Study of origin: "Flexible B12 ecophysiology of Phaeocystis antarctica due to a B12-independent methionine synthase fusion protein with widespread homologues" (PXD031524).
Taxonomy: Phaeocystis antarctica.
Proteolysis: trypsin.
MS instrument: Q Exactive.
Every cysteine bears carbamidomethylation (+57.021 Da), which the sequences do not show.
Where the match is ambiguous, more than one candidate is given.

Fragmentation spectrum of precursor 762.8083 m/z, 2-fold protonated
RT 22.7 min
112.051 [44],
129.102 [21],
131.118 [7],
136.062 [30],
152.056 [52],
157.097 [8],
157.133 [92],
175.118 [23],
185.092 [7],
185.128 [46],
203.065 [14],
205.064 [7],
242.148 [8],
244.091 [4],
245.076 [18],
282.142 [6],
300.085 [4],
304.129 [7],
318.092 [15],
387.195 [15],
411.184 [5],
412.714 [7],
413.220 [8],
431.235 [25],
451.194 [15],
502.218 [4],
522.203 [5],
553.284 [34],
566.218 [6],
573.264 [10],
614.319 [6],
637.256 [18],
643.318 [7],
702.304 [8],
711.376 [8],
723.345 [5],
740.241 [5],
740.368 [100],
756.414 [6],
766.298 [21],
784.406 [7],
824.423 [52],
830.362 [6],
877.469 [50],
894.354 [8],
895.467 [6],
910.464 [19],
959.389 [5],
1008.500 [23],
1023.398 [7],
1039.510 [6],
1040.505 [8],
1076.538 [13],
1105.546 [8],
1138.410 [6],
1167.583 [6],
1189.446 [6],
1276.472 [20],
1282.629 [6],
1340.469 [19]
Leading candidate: ALSDDEQEADM[Oxidation]ER (prob. 99%)
Modified residues: oxidation on M11; Formula: C58H93N17O29S; Calculated mass: 1523.6046 Da; Backbone bonds with an ion: 9 of 12; Organism: Phaeocystis antarctica; Order not shown by the fragments: A1-L2, S3-D4, M11-E12
Fragment annotation:
ion	m/z
a(2)	157.133
y(1)	175.118
b(2)	185.128
SDD internal	318.092
y(3)-64	387.195
y(3)	451.194
b(5)	502.218
y(4)	566.218
y(5)	637.256
y(6)-64	702.304
y(6)	766.298
y(7)-64	830.362
y(7)	894.354
b(9)	959.389
y(8)	1023.398
y(9)	1138.410
y(10)-64	1189.446
y(11)	1340.469